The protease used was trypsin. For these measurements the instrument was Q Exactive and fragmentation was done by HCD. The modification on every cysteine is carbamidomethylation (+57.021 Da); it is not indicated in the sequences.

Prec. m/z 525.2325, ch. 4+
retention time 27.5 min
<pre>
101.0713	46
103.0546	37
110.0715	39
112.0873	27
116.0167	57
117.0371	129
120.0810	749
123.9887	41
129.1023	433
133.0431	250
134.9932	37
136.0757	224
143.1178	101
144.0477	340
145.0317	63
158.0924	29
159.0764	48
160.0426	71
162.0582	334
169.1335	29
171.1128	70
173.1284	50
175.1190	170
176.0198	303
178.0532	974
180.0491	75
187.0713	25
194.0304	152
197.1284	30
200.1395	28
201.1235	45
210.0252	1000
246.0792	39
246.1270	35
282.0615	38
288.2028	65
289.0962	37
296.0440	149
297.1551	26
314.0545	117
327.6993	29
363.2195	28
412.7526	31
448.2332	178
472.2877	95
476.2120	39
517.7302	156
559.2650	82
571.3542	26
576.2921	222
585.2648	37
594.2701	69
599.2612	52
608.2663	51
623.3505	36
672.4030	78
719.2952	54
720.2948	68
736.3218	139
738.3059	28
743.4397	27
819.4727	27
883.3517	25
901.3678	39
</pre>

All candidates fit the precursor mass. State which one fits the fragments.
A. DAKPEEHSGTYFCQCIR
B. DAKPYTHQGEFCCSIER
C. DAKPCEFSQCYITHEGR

DAKPEEHSGTYFCQCIR, option A. b and y ions matched to peaks: 8 for A, 2 for B and 2 for C.

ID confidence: almost certain, 99%
Annotated peaks: immonium Q = 101.0713, immonium H = 110.0715, immonium R-17 = 112.0873, immonium F = 120.0810, immonium C(cam) = 133.0431, immonium Y = 136.0757, y1-17 = 158.0924, a2 = 159.0764, y1 = 175.1190, b2 = 187.0713, y2 = 288.2028, b3-18 = 297.1551, y3 = 448.2332, b9(2+) = 476.2120, b10-18(2+) = 517.7302, y4-17 = 559.2650, y4 = 576.2921, b11-18(2+) = 599.2612, b11(2+) = 608.2663, y5-17 = 719.2952, y5 = 736.3218